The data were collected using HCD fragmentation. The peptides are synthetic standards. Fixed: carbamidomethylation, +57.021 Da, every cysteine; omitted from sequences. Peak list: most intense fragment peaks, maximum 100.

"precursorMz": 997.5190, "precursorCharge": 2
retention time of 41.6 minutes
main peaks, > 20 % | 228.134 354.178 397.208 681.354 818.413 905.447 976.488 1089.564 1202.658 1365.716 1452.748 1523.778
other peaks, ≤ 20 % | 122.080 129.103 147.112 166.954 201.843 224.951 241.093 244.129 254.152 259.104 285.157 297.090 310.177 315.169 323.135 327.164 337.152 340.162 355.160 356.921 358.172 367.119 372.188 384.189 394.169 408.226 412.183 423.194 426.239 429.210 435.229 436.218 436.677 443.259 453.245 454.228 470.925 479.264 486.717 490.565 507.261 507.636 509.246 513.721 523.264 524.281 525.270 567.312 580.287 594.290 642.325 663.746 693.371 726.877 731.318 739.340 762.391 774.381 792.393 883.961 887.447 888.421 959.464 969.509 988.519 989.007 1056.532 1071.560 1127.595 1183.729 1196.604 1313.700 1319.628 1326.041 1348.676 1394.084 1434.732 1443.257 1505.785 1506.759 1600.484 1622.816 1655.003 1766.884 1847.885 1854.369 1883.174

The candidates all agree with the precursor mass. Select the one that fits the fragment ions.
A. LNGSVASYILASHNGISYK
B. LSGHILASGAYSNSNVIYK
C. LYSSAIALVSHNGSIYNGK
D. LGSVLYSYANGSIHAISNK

A, that is, LNGSVASYILASHNGISYK. Totals of matched b and y ions: 22 for A, 2 for B, 3 for C and 2 for D.

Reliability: high, 99%
Ions assigned: 129.10 y1-H2O, 147.11 y1, 228.13 b2, 241.09 NGS-H2O internal, 244.13 GSV internal, 259.10 NGS internal, 285.16 b3, 310.18 y2, 315.17 GSVA internal, 354.18 b4-H2O, 355.16 b4-NH3, 358.17 NGSV internal, 372.19 b4, 397.21 y3, 453.25 b5-H2O, 454.23 b5-NH3, 524.28 b6-H2O, 525.27 b6-NH3, 567.31 y5, 681.35 y6, 726.88 y13++, 762.39 y14++, 774.38 b8-H2O, 792.39 b8, 818.41 y7, 883.96 y17++, 887.45 b9-H2O, 888.42 y8-NH3, 905.45 y8, 959.46 y9-NH3, 976.49 y9, 988.52 precursor-H2O++, 989.01 precursor-NH3++, 1071.56 y10-H2O, 1089.56 y10, 1202.66 y11, 1313.70 b13, 1348.68 y12-NH3, 1365.72 y12, 1434.73 y13-H2O, 1452.75 y13, 1505.79 y14-H2O, 1506.76 y14-NH3, 1523.78 y14, 1766.88 y17